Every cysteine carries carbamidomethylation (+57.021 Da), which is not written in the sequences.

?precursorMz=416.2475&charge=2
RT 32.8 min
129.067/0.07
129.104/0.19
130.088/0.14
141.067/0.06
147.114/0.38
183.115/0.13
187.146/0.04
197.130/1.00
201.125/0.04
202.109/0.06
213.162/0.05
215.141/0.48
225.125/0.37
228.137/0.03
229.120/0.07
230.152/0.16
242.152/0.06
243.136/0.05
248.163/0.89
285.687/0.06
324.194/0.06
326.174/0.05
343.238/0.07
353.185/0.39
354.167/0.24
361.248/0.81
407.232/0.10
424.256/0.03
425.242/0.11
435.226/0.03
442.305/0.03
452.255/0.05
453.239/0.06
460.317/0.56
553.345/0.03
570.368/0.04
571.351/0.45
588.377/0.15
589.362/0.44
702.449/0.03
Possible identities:
1. ELQ(+0.98)VLTK	65%
2. ELQVLTK picked at isotope +1	30%
Either deamidation, or the instrument picked a heavier isotope.
From protein: Xaa-Arg dipeptidase (PM20D2, Q8IYS1); Residues: 282-288; Species: Homo sapiens
Fragment assignments for the leading candidate:
mz,ion
248.16,y2
361.25,y3
460.32,y4
215.14,a2
571.35,y5-18
589.36,y5
147.11,y1
225.13,b2-18
354.17,b3-18
129.10,y1-18
230.15,y2-18
130.09,y1-17
343.24,y3-18
229.12,int. Q(+0.98)V
453.24,b4-18
243.14,b2
213.16,int. VL
201.13,int. Q(+0.98)V-28
702.45,y6
442.31,y4-18

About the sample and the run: Derived from Homo sapiens. Proteolytic enzyme: trypsin. Fragmentation by HCD.